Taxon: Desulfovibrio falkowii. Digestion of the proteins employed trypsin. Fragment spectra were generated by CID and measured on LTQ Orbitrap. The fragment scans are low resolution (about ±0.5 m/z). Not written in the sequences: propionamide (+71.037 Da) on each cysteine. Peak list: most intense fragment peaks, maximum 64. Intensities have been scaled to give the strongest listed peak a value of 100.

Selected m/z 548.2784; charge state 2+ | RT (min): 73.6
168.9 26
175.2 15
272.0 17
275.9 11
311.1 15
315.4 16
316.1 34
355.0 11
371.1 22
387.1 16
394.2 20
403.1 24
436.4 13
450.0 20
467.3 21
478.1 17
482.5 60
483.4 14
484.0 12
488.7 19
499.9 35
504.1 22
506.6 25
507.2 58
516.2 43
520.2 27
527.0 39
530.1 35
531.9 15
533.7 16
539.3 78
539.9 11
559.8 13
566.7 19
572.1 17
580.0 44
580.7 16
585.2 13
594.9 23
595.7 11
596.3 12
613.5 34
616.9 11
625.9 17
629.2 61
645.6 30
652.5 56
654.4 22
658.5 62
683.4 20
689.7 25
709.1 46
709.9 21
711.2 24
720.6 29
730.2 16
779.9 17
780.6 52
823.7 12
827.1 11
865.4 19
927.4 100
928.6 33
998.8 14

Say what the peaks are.
y(1) (175.2), y(3) (467.3), y(4) (580.0), y(5) (709.1), y(6) (780.6), y(7) (927.4), y(8)^2 (499.9), b(2) (168.9), b(3) (316.1), b(4) (387.1), b(5) (516.2), b(6) (629.2), y(3)-NH3 (450.0), precursor-H2O^2 (539.3), y(5) iso1 (709.9), y(7) iso1 (928.6)

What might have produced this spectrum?
PAFAEIYER, confident

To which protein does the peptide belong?
Helix-turn-helix domain-containing protein (Defa_16650, A0ABQ0E8Y0), residues 2 to 10.

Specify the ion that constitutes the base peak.
The ion observed at m/z 927.4 is y(7). It represents the last 7 residues (FAEIYER), charge 1+.

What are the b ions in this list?
b2, b3, b4, b5 and b6.